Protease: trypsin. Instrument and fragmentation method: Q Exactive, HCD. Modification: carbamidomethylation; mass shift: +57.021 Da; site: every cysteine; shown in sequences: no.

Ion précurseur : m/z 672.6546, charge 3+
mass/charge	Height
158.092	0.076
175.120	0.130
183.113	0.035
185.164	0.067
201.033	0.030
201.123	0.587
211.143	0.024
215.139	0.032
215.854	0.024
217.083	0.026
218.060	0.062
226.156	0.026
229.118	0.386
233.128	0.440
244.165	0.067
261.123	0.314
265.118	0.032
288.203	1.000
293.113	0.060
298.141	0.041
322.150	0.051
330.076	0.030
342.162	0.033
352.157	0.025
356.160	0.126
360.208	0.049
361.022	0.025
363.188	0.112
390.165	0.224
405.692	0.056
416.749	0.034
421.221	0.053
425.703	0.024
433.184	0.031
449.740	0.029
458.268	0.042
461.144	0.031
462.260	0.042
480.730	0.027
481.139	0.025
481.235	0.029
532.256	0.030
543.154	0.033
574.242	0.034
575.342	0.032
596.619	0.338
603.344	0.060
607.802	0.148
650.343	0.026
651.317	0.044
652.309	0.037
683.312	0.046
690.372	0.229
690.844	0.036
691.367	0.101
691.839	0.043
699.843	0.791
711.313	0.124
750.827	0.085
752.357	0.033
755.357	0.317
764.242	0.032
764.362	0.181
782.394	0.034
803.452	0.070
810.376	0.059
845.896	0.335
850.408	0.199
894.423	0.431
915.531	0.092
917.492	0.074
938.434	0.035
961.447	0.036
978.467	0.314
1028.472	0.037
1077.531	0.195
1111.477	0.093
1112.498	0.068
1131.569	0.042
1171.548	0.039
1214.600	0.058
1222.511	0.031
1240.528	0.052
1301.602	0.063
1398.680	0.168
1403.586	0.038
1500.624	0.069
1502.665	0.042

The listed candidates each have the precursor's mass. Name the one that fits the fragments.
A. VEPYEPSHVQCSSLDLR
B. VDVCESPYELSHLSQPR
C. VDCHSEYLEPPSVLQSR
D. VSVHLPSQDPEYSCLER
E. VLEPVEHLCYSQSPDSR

It's A: VEPYEPSHVQCSSLDLR.

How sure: 99%
Interpreted peaks:
158.092 → y1-NH3
175.120 → y1
201.123 → a2
229.118 → b2
233.128 → internal PY-CO
261.123 → internal PY
265.118 → internal YE-CO
288.203 → y2
293.113 → internal YE
322.150 → internal PSH
390.165 → internal EPY
421.221 → internal PSHV
425.703 → y7++
480.730 → y8-H2O++
481.235 → y8-H2O++ isotope
596.619 → y15+++
603.344 → y5
607.802 → y10++
651.317 → y11++
690.372 → y6
690.844 → y12-H2O++
699.843 → y12++
711.313 → internal PYEPSH
750.827 → b13++
755.357 → y13-H2O++
764.362 → y13++
845.896 → y14++
850.408 → y7
894.423 → y15++
961.447 → y8-NH3
978.467 → y8
1077.531 → y9
1214.600 → y10
1398.680 → y12
1500.624 → b13